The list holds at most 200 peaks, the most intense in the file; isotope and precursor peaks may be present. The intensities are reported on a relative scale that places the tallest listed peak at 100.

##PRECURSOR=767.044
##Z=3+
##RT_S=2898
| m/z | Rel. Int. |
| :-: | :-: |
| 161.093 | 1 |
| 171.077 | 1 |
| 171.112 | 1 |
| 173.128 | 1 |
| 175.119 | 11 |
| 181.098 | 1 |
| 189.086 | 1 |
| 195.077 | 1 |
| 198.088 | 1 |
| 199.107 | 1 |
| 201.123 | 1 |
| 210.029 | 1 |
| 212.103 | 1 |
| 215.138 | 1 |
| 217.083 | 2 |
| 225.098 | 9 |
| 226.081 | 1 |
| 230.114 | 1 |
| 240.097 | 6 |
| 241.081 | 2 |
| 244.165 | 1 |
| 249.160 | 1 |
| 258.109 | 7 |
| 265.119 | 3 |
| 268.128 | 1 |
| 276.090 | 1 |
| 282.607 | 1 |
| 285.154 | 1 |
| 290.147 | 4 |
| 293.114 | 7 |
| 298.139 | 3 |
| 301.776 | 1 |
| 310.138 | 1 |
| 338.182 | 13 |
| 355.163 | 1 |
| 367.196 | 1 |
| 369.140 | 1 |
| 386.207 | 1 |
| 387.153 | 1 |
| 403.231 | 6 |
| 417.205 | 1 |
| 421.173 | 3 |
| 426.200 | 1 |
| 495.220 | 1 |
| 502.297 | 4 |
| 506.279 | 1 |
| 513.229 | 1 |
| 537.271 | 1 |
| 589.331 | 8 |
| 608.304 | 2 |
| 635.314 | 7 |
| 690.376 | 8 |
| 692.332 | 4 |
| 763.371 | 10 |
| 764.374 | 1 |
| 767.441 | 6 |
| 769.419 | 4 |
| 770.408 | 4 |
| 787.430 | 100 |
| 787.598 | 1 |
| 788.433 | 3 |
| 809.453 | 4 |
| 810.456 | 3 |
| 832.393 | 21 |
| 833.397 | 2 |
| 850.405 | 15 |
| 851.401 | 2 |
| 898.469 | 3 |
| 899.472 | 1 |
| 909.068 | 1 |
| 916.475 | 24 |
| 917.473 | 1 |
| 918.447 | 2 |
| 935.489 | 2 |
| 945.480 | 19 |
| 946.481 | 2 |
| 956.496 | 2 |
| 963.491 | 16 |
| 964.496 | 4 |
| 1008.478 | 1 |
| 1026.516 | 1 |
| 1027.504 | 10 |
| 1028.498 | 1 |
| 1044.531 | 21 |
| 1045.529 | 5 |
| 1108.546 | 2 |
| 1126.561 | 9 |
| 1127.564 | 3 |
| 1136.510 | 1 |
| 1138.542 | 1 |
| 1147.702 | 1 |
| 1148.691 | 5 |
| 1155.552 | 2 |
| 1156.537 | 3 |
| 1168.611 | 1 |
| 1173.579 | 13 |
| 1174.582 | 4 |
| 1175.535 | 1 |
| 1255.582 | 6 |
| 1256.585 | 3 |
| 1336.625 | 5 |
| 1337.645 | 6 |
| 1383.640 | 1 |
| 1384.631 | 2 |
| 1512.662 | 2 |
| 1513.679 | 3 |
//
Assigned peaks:
internal-TS-CO	161.093
internal-TS-H2O	171.077
internal-PT-CO	171.112
internal-SL-CO	173.128
y1	175.119
internal-PT-H2O	181.098
internal-TS	189.086
internal-PT	199.107
internal-SL	201.123
b2	225.098
internal-EQ-CO	230.114
internal-EQ-H2O	240.097
internal-EQ	258.109
internal-YE-CO	265.119
y2	290.147
internal-YE	293.114
internal-PAE	298.139
b3	338.182
internal-QEP	355.163
internal-EQE-H2O	369.140
y3-NH3	386.207
internal-EQE	387.153
y3	403.231
internal-YEQ	421.173
internal-PAEGA	426.200
y4	502.297
b5	506.279
internal-PAEGAS	513.229
y5	589.331
b6	635.314
y6	690.376
b7	692.332
b8	763.371
b8 isotope	764.374
y7-H2O	769.419
y7-NH3	770.408
y7	787.430
y7 isotope	788.433
b9-H2O	832.393
b9-H2O isotope	833.397
b9	850.405
b9 isotope	851.401
y8-H2O	898.469
y8-H2O isotope	899.472
y8	916.475
y8 isotope	917.473
a10	935.489
b10-H2O	945.480
b10-H2O isotope	946.481
b10	963.491
b10 isotope	964.496
y9-H2O	1026.516
y9-NH3	1027.504
y9-NH3 isotope	1028.498
y9	1044.531
y9 isotope	1045.529
b11-H2O	1108.546
b11	1126.561
b11 isotope	1127.564
y10-H2O	1155.552
y10-NH3	1156.537
y10	1173.579
y10 isotope	1174.582
b12	1255.582
b12 isotope	1256.585
y11	1336.625
b13	1383.640
Putative IDs:
- SHLPAEGASLYEQEPTSVIDR | 99%
Chemical formula: C99H155N27O36; Calculated mass: 2298.1128 Da; Share of listed intensity explained: 88%; Cleavages seen: 18 of 20; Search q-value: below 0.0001; Order taken from the database: S1-H2, P4-A5

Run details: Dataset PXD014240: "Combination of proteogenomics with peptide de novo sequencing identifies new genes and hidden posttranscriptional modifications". Taxonomy: Sordaria macrospora. The sample: strain: R19027 (wild type); genotype: wild type; genome: PRJNA391581; material: mycelium; time: 7 days; medium: BMM liquid medium; method: trypsin digestion, pH 8. The peptides result from digestion with trypsin.